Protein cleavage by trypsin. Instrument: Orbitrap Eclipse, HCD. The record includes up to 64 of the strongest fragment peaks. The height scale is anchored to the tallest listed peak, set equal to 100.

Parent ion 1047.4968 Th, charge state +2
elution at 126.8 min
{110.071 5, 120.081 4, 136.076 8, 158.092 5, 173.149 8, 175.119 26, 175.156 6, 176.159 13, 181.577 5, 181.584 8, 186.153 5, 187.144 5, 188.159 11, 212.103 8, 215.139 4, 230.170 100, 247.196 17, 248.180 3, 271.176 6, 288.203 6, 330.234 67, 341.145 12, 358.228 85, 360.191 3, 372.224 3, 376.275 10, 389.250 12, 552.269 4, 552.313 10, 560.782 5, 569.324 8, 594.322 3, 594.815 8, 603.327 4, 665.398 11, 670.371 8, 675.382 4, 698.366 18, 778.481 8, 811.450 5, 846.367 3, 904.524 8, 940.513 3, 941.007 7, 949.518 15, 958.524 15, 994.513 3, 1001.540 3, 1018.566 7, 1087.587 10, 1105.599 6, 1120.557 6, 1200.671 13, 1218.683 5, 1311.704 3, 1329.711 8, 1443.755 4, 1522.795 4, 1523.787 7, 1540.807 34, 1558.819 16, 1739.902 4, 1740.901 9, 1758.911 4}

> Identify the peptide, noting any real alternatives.
(tmt)-QPNEIS(ph)NGS(ph)ILYTLR (0.99)

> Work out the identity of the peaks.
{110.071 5 unknown, 120.081 4 unknown, 136.076 8 Y immonium, 158.092 5 y1-NH3, 173.149 8 unknown, 175.119 26 y1, 175.156 6 unknown, 176.159 13 unknown, 181.577 5 unknown, 181.584 8 unknown, 186.153 5 unknown, 187.144 5 internal-TL-CO, 188.159 11 unknown, 212.103 8 internal-PN, 215.139 4 internal-TL, 230.170 100 cleaved tag, 247.196 17 unknown, 248.180 3 unknown, 271.176 6 y2-NH3, 288.203 6 y2, 330.234 67 a1, 341.145 12 internal-PNE, 358.228 85 b1, 360.191 3 unknown, 372.224 3 y3-NH3, 376.275 10 unknown, 389.250 12 y3, 552.269 4 unknown, 552.313 10 y4, 560.782 5 unknown, 569.324 8 b3, 594.322 3 unknown, 594.815 8 unknown, 603.327 4 unknown, 665.398 11 y5, 670.371 8 a4, 675.382 4 unknown, 698.366 18 b4, 778.481 8 y6, 811.450 5 b5, 846.367 3 unknown, 904.524 8 y8-H3PO4, 940.513 3 unknown, 941.007 7 unknown, 949.518 15 unknown, 958.524 15 unknown, 994.513 3 b7-H3PO4, 1001.540 3 unknown, 1018.566 7 y9-H3PO4, 1087.587 10 unknown, 1105.599 6 unknown, 1120.557 6 unknown, 1200.671 13 unknown, 1218.683 5 unknown, 1311.704 3 unknown, 1329.711 8 unknown, 1443.755 4 unknown, 1522.795 4 unknown, 1523.787 7 unknown, 1540.807 34 unknown, 1558.819 16 unknown, 1739.902 4 unknown, 1740.901 9 unknown, 1758.911 4 unknown}

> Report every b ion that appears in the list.
b1, b3, b4 and b5.

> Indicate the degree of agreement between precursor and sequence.
Error -0.4 ppm vs. calculated m/z 1047.4972.

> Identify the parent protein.
Pv-fam-g protein (PF3D7_1455300, Q8IKS5), residues 128 to 142.

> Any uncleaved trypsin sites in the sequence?
No.